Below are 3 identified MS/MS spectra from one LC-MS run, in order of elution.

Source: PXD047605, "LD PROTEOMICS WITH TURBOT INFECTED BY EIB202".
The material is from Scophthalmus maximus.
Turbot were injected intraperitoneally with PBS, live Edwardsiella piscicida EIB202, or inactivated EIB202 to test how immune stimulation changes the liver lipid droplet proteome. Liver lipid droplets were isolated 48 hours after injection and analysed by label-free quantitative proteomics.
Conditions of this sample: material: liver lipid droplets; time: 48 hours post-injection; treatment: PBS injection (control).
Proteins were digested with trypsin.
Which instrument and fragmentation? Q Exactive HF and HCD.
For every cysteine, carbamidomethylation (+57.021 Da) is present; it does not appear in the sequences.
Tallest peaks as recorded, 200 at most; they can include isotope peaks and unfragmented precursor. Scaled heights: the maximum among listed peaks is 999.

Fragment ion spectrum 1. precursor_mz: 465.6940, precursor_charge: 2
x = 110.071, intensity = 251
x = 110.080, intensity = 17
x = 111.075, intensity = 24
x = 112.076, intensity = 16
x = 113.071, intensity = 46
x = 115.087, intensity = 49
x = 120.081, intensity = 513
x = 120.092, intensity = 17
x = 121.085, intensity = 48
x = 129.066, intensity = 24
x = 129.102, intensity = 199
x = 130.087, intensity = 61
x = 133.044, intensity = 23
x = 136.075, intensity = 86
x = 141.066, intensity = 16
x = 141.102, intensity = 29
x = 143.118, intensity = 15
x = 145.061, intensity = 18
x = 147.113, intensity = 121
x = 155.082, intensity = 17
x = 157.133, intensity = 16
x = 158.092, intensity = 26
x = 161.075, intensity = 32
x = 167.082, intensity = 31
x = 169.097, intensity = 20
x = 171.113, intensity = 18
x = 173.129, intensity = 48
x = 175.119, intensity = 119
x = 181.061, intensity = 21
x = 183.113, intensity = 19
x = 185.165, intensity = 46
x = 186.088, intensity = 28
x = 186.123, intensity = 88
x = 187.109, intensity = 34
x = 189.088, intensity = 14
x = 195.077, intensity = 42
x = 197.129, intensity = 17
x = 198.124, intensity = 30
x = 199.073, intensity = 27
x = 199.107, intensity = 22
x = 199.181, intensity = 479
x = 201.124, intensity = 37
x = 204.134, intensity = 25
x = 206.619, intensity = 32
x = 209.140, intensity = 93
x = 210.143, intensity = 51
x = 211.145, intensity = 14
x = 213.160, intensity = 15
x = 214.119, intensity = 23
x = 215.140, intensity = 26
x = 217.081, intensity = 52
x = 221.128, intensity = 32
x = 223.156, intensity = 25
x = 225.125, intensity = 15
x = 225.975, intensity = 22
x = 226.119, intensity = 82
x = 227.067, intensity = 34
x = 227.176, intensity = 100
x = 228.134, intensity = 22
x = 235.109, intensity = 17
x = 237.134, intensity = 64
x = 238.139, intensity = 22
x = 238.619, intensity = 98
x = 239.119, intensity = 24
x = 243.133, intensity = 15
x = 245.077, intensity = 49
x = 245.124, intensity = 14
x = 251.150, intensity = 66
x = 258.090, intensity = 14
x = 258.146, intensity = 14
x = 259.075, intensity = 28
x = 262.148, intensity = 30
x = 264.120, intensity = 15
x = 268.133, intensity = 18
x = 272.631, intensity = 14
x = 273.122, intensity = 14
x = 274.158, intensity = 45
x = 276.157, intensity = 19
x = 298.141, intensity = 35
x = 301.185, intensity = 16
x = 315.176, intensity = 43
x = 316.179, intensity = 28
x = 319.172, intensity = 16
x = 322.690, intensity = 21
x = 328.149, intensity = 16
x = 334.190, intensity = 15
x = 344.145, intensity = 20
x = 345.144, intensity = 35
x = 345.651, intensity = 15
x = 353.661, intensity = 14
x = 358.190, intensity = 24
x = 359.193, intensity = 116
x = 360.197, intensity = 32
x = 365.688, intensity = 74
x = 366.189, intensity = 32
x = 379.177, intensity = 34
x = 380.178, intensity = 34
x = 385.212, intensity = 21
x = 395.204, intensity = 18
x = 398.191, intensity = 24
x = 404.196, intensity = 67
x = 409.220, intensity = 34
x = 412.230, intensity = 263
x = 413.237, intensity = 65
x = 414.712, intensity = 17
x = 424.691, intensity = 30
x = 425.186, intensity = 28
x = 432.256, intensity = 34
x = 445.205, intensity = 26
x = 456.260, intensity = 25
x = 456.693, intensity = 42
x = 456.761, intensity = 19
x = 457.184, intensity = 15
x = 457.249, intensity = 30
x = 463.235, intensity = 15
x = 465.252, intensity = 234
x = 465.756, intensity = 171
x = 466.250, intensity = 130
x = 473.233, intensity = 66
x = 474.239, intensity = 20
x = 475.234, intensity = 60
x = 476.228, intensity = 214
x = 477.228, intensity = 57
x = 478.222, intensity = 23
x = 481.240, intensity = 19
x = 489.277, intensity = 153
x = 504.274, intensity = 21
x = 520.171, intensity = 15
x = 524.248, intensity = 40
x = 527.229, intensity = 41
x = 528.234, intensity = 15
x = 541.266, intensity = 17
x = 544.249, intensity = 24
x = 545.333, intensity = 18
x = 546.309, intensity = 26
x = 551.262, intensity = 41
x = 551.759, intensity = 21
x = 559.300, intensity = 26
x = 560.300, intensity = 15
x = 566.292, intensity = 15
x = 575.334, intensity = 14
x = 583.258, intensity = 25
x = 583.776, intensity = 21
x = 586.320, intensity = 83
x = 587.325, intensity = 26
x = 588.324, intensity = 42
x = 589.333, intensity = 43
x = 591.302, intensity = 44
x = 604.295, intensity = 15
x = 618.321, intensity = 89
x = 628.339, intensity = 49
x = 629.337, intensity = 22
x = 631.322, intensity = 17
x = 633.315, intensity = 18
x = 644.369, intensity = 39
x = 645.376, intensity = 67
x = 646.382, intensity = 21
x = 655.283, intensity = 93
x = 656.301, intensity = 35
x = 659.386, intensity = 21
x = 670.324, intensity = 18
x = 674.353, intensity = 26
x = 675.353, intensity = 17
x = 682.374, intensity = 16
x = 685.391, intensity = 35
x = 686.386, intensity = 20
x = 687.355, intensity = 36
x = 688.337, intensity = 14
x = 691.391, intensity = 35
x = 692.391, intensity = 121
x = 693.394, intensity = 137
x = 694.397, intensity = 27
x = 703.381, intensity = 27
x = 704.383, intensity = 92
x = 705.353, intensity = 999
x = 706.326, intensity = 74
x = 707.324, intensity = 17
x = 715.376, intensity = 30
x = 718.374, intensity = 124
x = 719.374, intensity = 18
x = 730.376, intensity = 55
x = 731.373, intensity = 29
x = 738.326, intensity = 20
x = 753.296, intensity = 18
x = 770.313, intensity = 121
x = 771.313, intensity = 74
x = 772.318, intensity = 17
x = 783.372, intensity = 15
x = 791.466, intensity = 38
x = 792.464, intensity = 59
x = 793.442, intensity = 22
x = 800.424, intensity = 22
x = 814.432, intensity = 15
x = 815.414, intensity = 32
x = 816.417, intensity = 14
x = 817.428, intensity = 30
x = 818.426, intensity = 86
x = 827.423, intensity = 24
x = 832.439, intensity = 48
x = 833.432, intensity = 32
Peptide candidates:
#1 QM(ox)MDFSR [good]
Modifications: oxidation on M2
Formula: C37H59N11O13S2
Mass error: -0.1 ppm
Matched intensity: 10%
Fragment annotation: 175.119 -> y1; 262.148 -> y2; 409.220 -> y3; 524.248 -> y4; 655.283 -> y5; 328.149 -> y5 2+; 158.092 -> y1-NH3; 245.124 -> y2-NH3; 738.326 -> y6-CH4SO; 258.090 -> b2-H2O; 259.075 -> b2-NH3; 456.693 -> precursor-H2O 2+; 457.184 -> precursor-NH3 2+; 120.081 -> imm. F; 121.085 -> imm. F isotope
Probably co-isolated: EDVLNPDK, charge 2, m/z 465.23; its peaks: 147.113 -> y1; 245.077 -> b2; 344.145 -> b3; 359.193 -> y3; 473.233 -> y4; 586.320 -> y5; 685.391 -> y6

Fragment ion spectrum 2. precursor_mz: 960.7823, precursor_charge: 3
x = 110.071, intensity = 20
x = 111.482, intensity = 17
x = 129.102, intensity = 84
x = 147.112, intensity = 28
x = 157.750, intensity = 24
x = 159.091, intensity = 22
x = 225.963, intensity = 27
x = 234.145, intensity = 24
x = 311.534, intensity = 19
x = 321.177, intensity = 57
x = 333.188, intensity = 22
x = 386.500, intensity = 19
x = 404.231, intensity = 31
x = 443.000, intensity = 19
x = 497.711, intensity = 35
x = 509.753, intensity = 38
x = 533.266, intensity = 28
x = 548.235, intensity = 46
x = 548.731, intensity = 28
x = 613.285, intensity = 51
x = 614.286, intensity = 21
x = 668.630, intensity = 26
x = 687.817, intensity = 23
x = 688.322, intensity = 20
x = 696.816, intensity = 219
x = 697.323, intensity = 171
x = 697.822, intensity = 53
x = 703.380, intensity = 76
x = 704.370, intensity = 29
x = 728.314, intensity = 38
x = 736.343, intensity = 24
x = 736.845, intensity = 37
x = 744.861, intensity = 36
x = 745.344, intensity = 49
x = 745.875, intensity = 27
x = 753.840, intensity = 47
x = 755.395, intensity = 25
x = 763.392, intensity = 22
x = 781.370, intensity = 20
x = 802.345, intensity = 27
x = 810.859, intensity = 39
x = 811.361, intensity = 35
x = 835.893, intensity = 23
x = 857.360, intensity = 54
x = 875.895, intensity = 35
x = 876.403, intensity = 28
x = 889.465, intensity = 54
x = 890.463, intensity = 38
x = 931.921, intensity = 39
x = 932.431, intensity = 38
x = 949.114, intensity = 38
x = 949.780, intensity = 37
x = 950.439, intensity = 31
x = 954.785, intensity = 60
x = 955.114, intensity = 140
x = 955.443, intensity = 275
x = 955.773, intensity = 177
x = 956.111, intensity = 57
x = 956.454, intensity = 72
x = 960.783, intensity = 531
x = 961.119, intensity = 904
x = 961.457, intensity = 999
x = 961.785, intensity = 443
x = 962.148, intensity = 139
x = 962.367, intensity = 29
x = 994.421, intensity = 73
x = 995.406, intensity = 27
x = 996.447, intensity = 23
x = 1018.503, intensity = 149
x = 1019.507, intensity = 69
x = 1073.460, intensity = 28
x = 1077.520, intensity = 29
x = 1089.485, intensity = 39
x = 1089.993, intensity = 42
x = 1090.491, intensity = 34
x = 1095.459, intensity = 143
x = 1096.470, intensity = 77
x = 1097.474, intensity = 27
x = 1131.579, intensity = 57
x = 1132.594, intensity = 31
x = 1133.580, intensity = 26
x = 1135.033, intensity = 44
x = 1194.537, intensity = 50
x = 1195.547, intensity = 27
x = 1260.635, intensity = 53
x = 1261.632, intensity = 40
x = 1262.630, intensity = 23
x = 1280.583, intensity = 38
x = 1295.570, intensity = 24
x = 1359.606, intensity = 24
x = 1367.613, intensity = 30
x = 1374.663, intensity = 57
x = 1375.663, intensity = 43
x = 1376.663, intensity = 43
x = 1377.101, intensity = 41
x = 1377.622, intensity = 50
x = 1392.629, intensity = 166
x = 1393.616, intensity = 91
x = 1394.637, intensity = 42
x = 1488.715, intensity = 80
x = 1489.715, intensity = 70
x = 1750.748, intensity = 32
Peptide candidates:
#1 KGFAEGLWEIENNPTVTHEDYESSK [firm]
Modifications: none
Formula: C127H186N32O45
Mass error: +0.0 ppm
Matched intensity: 84%
Fragment annotation: 147.112 -> y1; 234.145 -> y2; 321.177 -> y3; 613.285 -> y5; 728.314 -> y6; 857.360 -> y7; 994.421 -> y8; 497.711 -> y8 2+; 1095.459 -> y9; 548.235 -> y9 2+; 1194.537 -> y10; 1295.570 -> y11; 1392.629 -> y12; 696.816 -> y12 2+; 753.840 -> y13 2+; 810.859 -> y14 2+; 931.921 -> y16 2+; 996.447 -> y17 2+; 1089.485 -> y18 2+; 333.188 -> b3; 404.231 -> b4; 533.266 -> b5; 703.380 -> b7; 889.465 -> b8; 1018.503 -> b9; 509.753 -> b9 2+; 1131.579 -> b10; 1260.635 -> b11; 1374.663 -> b12; 1488.715 -> b13; 744.861 -> b13 2+; 1280.583 -> b22 2+; 1367.613 -> b24 2+; 129.102 -> y1-H2O; 687.817 -> y12-H2O 2+; 802.345 -> y14-NH3 2+; 736.343 -> b13-NH3 2+; 954.785 -> precursor-H2O 3+; 955.114 -> precursor-NH3 3+; 960.783 -> precursor 3+; 110.071 -> imm. H; 159.091 -> imm. W; 614.286 -> y5 isotope; 688.322 -> y12-H2O 2+ isotope; 697.323 -> y12 2+ isotope; 697.822 -> y12 2+ 2nd isotope; 736.845 -> b13-NH3 2+ isotope; 811.361 -> y14 2+ isotope; 890.463 -> b8 isotope; 932.431 -> y16 2+ isotope; 955.443 -> precursor-NH3 3+ isotope; 955.773 -> precursor-NH3 3+ 2nd isotope; 956.111 -> precursor-NH3 3+ 3rd isotope; 961.119 -> precursor 3+ isotope; 961.457 -> precursor 3+ 2nd isotope; 961.785 -> precursor 3+ 3rd isotope; 1019.507 -> b9 isotope; 1089.993 -> y18 2+ isotope; 1090.491 -> y18 2+ 2nd isotope; 1096.470 -> y9 isotope; 1097.474 -> y9 2nd isotope; 1195.547 -> y10 isotope; 1261.632 -> b11 isotope; 1262.630 -> b11 2nd isotope; 1375.663 -> b12 isotope; 1376.663 -> b12 2nd isotope; 1489.715 -> b13 isotope

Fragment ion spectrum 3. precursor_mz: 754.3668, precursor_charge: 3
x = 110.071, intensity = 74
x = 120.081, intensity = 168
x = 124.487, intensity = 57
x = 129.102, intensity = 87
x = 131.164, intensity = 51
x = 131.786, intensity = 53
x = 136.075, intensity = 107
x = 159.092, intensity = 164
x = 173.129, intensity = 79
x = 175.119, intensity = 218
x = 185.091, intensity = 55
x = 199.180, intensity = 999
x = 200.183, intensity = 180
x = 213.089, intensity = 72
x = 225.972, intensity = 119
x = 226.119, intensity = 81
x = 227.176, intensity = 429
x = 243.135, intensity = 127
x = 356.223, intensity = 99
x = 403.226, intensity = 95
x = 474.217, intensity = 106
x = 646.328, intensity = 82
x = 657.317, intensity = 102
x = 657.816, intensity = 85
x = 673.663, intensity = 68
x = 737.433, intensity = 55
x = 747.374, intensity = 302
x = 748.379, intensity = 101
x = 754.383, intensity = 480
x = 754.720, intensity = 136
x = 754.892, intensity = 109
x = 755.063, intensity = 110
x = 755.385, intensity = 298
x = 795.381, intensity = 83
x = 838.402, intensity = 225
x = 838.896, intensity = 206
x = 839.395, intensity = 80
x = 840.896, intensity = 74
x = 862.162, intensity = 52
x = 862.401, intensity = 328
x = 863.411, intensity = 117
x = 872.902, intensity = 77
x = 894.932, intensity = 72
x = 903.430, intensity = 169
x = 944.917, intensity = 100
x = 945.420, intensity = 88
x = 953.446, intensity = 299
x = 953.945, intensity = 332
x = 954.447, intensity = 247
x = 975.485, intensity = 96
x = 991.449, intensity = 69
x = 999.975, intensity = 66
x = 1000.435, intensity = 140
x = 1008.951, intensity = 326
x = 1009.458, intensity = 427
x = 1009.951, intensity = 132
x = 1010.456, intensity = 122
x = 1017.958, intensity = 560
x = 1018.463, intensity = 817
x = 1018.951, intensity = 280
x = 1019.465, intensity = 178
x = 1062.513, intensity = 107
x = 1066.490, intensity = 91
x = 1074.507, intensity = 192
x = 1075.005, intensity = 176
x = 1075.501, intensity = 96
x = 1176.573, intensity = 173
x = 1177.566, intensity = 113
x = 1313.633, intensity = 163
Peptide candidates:
#1 LLETESFQHNSIDTGWLDR [firm]
Modifications: none
Formula: C99H149N27O34
Mass error: +1.1 ppm
Matched intensity: 72%
Fragment annotation: 175.119 -> y1; 403.226 -> y3; 646.328 -> y5; 747.374 -> y6; 862.401 -> y7; 975.485 -> y8; 1062.513 -> y9; 1176.573 -> y10; 1313.633 -> y11; 657.317 -> y11 2+; 838.402 -> y14 2+; 953.446 -> y16 2+; 1017.958 -> y17 2+; 1074.507 -> y18 2+; 227.176 -> b2; 356.223 -> b3; 944.917 -> y16-NH3 2+; 1008.951 -> y17-H2O 2+; 199.180 -> a2; 243.135 -> int LE; 110.071 -> imm. H; 120.081 -> imm. F; 159.092 -> imm. W; 200.183 -> a2 isotope; 657.816 -> y11 2+ isotope; 748.379 -> y6 isotope; 838.896 -> y14 2+ isotope; 839.395 -> y14 2+ 2nd isotope; 863.411 -> y7 isotope; 945.420 -> y16-NH3 2+ isotope; 953.945 -> y16 2+ isotope; 954.447 -> y16 2+ 2nd isotope; 1009.458 -> y17-H2O 2+ isotope; 1009.951 -> y17-H2O 2+ 2nd isotope; 1010.456 -> y17-H2O 2+ 3rd isotope; 1018.463 -> y17 2+ isotope; 1075.005 -> y18 2+ isotope; 1075.501 -> y18 2+ 2nd isotope; 1177.566 -> y10 isotope